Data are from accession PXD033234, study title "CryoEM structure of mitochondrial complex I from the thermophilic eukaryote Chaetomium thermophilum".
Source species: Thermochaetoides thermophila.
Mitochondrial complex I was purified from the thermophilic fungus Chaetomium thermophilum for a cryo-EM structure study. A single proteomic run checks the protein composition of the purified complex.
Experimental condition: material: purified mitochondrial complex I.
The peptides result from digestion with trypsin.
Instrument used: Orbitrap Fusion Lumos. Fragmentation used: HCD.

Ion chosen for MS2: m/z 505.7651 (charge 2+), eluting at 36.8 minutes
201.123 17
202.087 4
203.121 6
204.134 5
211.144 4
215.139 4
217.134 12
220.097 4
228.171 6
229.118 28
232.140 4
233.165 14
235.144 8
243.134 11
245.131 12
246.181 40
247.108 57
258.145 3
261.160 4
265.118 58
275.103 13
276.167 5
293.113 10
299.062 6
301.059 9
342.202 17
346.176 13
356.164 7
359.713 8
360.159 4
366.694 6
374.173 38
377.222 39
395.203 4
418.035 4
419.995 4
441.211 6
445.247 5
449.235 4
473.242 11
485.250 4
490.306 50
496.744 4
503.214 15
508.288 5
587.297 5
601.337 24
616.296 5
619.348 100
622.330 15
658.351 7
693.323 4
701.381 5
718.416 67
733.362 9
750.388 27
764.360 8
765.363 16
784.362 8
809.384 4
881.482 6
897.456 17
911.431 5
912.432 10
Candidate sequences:
* EYVELMVK	0.99
Elemental formula: C46H75N9O14S
Calculated monoisotopic mass: 1009.5154 Da
Precursor mass error: +0.2 ppm
Backbone bonds with an ion: 6 of 7
Protein: E3 ubiquitin-protein ligase RSP5 (RSP5, G0S9J5)
Species: Chaetomium thermophilum
Measured neutral mass: 1009.516 Da
Fragment matches:
201.123 17 int VE-CO
202.087 4 unknown
203.121 6 unknown
204.134 5 unknown
211.144 4 unknown
215.139 4 int EL-CO
217.134 12 unknown
220.097 4 unknown
228.171 6 y2-H2O
229.118 28 int VE
232.140 4 unknown
233.165 14 unknown
235.144 8 unknown
243.134 11 int EL
245.131 12 int LM
246.181 40 y2
247.108 57 unknown
258.145 3 unknown
261.160 4 unknown
265.118 58 a2
275.103 13 b2-H2O
276.167 5 unknown
293.113 10 b2
299.062 6 unknown
301.059 9 unknown
342.202 17 int VEL
346.176 13 unknown
356.164 7 unknown
359.713 8 y6++
360.159 4 unknown
366.694 6 unknown
374.173 38 b3-H2O
377.222 39 y3
395.203 4 unknown
418.035 4 unknown
419.995 4 unknown
441.211 6 unknown
445.247 5 unknown
449.235 4 unknown
473.242 11 int VELM
485.250 4 unknown
490.306 50 y4
496.744 4 unknown
503.214 15 b4-H2O
508.288 5 unknown
587.297 5 unknown
601.337 24 y5-H2O
616.296 5 b5-H2O
619.348 100 y5
622.330 15 unknown
658.351 7 unknown
693.323 4 unknown
701.381 5 unknown
718.416 67 y6
733.362 9 unknown
750.388 27 unknown
764.360 8 unknown
765.363 16 unknown
784.362 8 unknown
809.384 4 unknown
881.482 6 y7
897.456 17 unknown
911.431 5 unknown
912.432 10 unknown
Probable second peptide in the scan: IFQNLYGR [z=2] - 232.140 y2 | 261.160 b2 | 395.203 y3 | 508.288 y4 | 622.330 y5 | 750.388 y6 | 897.456 y7